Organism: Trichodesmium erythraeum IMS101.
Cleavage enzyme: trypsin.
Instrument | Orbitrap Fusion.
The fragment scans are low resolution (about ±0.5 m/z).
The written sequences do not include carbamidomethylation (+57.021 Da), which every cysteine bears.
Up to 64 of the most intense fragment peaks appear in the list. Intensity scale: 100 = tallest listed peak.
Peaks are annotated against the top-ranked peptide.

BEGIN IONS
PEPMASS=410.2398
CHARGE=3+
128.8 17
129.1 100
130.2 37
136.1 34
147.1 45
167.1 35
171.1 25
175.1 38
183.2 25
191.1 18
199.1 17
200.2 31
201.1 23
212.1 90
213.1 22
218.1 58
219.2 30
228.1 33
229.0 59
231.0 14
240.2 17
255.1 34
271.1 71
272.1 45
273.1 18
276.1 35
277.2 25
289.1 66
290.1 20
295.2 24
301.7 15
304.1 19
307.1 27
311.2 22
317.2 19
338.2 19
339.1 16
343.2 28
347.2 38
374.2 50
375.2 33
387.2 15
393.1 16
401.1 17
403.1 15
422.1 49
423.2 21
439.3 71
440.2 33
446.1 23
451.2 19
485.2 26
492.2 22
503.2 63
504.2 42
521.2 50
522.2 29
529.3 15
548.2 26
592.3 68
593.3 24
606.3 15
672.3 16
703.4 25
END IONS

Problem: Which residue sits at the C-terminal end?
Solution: K = lysine.

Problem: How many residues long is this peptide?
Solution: 12 amino acid residues.

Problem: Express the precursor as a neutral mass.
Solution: The value is 1227.698 Da, the product of (m/z − 1.00728) and 3.

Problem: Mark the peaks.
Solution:
m/z 147.1: y1 +K
m/z 218.1: y2 +A
m/z 317.2: y3 +V
m/z 374.2: y4 +G
m/z 521.2: y5 +F
m/z 592.3: y6 +A
m/z 347.2: y7++ +T
m/z 228.1: b2 +KV
m/z 439.3: b4 +PN
m/z 129.1: y1-H2O
m/z 200.2: a2
m/z 593.3: y6 M+1

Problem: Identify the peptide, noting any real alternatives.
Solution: {"KVPNPTAFGVAK": "confident, 99%"}